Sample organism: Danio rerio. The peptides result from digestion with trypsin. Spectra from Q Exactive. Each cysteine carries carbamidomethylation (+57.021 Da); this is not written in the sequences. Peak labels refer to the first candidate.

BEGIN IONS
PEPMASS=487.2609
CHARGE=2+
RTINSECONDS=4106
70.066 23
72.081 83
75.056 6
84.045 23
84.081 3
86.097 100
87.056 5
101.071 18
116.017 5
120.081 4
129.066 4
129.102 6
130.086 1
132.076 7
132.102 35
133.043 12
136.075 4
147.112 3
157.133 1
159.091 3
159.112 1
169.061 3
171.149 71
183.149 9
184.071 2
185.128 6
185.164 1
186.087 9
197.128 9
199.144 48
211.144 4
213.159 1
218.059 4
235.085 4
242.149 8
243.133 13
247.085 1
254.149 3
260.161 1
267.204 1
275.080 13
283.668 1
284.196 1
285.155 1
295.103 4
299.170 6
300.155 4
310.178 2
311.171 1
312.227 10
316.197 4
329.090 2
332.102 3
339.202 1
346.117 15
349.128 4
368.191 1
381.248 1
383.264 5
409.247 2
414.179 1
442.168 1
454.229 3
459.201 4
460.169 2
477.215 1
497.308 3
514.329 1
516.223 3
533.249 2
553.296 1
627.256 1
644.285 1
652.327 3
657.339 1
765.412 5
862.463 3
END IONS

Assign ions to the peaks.
132.102 -> y1 +L, 260.161 -> y2 +Q, 477.215 -> y4 +CG, 199.144 -> b2 +VV, 312.227 -> b3 +I, 383.264 -> b4 +A, 497.308 -> b5 +N, 657.339 -> b6 +C, 242.149 -> y2-H2O, 243.133 -> y2-NH3, 299.170 -> y3-H2O, 300.155 -> y3-NH3, 459.201 -> y4-H2O, 171.149 -> a2, 157.133 -> int IA-CO, 185.128 -> int IA, 185.164 -> int VI-CO, 186.087 -> int AN, 213.159 -> int VI, 218.059 -> int CG, 247.085 -> int NC-CO, 275.080 -> int NC, 284.196 -> int VIA, 332.102 -> int NCG, 346.117 -> int ANC, 72.081 -> V immonium, 84.045 -> Q-NH3 immonium, 86.097 -> L/I immonium, 87.056 -> N immonium, 101.071 -> Q immonium, 133.043 -> C(cam) immonium

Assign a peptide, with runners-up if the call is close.
VVIANCGQL
Posterior probability: 0.99